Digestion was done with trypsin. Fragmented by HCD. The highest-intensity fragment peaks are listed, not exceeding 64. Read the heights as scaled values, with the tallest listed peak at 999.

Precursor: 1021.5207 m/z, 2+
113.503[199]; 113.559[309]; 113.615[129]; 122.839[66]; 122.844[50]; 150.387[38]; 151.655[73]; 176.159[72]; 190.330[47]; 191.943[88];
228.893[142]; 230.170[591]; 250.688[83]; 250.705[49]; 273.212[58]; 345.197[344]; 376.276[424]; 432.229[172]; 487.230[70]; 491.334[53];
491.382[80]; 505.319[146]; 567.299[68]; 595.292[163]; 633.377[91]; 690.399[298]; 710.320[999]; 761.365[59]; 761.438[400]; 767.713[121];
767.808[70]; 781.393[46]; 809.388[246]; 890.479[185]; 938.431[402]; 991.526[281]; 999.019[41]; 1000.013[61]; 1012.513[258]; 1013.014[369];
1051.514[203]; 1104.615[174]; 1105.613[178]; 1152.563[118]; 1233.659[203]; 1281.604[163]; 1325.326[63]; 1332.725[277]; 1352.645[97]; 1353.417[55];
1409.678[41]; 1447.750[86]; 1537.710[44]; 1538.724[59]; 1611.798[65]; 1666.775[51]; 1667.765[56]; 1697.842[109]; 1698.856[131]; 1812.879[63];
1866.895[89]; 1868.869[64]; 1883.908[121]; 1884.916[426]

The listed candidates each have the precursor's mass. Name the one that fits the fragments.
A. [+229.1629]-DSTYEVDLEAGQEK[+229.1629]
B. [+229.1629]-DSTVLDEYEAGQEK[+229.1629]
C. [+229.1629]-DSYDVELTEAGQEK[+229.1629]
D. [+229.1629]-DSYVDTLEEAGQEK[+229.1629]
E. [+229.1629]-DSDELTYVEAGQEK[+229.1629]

Answer: C, [+229.1629]-DSYDVELTEAGQEK[+229.1629]. Count the b and y ions that match: 15 for A, 15 for B, 24 for C, 19 for D and 15 for E.

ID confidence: confident
Ions assigned: b4 (710.32), cleaved tag (230.17), y1 (376.28), b6 (938.43), y5 (761.44), precursor-NH3^2+ (1013.01), b1 (345.20), y4 (690.40), y7 (991.53), y10 (1332.73), precursor-H2O^2+ (1012.51), b5 (809.39), b7 (1051.51), y9 (1233.66), y6 (890.48), y8 M+1 (1105.61), y8 (1104.62), b2 (432.23), b9 (1281.60), b3 (595.29), y2 (505.32), y13 M+1 (1698.86), b8 (1152.56), y13 (1697.84), b10 (1352.65), y3 (633.38), y11 (1447.75), a3 (567.30), b12 M+1 (1538.72), b13 M+1 (1667.77), b13 (1666.78), a5 (781.39), b12 (1537.71)